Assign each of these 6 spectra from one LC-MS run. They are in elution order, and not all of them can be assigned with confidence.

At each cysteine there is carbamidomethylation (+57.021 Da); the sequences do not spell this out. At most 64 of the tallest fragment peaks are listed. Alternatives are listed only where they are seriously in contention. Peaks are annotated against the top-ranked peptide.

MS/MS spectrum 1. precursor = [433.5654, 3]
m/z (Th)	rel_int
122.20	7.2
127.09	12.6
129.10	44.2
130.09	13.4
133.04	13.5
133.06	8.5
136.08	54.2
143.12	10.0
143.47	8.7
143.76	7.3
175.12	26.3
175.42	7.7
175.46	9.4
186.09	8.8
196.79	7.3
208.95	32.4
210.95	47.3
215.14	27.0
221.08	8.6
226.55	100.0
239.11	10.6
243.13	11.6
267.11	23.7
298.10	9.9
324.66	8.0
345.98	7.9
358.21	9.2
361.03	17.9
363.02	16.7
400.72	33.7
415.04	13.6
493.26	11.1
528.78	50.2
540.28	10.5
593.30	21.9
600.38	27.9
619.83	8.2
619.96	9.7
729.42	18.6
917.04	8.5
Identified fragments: y10++ (528.78), y7++ (400.72), a2 (215.14), y1 (175.12), y11++ (593.30), b2 (243.13), y9++ (493.26)
Sequence: LEAGQPGSEVRR
Est. probability: 0.90
Modifications: none
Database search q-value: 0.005
Residues whose order the peaks leave open: G4-Q5, P6-R11

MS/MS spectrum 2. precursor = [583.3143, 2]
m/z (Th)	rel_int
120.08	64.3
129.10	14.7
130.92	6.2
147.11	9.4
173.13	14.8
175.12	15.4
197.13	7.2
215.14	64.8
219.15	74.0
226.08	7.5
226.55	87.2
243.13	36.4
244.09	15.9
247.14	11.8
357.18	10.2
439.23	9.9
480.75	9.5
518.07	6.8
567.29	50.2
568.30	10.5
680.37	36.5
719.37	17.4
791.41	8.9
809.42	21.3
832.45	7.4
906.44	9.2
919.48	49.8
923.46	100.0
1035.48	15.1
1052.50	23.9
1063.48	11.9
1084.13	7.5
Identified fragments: a2 (219.15), imm F (120.08), y9 (919.48), y7 (719.37), y1-H2O (129.10), b2 (247.14), y1 (147.11), y8 (832.45)
Sequence: FVSLNQSAATK
Est. probability: 0.85
Modifications: none
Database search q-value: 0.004
Residues whose order the peaks leave open: F1-V2, N5-T10

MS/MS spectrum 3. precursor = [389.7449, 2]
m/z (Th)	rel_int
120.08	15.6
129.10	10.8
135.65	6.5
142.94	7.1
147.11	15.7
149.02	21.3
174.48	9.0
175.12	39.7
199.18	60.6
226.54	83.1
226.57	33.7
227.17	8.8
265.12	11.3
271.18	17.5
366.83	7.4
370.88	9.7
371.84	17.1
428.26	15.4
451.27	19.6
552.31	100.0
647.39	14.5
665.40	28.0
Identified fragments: y5 (552.31), a2 (199.18), y6 (665.40), y1 (147.11), y1-H2O (129.10), b2 (227.17)
Sequence: ILYGGKK
Est. probability: 0.50

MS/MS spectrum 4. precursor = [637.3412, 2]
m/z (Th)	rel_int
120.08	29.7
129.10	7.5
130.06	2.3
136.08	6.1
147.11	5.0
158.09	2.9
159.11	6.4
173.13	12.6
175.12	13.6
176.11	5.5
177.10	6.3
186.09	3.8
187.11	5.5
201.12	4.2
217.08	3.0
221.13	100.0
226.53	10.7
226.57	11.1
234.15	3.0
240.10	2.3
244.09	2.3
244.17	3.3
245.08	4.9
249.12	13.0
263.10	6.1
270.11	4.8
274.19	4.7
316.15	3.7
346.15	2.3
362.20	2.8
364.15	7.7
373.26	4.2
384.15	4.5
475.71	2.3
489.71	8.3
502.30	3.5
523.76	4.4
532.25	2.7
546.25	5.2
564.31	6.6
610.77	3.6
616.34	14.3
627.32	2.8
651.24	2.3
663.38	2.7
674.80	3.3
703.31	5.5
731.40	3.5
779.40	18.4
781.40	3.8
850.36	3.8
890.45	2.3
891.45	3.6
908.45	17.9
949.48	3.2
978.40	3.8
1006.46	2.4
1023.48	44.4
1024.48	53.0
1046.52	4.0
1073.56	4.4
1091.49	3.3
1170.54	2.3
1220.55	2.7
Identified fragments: none made
Sequence: unknown
Part of the spectrum fits: TFDEYNEVVR, 2+, precursor 636.30. Ions: y1 (175.12), b2 (249.12), y2 (274.19), b3 (364.15), y3 (373.26), y4 (502.30), y5 (616.34), y6 (779.40), y7 (908.45), y8 (1023.48), y9 (1170.54)

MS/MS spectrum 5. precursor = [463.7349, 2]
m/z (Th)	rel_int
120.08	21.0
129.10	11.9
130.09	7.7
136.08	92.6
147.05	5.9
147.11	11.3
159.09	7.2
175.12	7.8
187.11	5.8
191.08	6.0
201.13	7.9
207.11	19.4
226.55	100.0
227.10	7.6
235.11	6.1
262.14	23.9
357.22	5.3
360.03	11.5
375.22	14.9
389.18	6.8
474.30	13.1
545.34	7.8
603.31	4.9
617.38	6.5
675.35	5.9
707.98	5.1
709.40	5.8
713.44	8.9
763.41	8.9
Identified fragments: none made
Sequence: not identified

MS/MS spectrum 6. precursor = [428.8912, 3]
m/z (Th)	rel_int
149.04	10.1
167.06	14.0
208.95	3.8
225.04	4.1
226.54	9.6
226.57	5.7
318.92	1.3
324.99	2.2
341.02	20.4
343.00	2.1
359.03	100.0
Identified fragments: none made
Sequence: no confident match

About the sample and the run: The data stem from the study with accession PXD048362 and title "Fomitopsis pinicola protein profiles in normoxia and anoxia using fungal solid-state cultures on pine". Sample origin: Fomitopsis pinicola. The enzyme used for digestion was trypsin. The spectra were recorded on Orbitrap Exploris 480.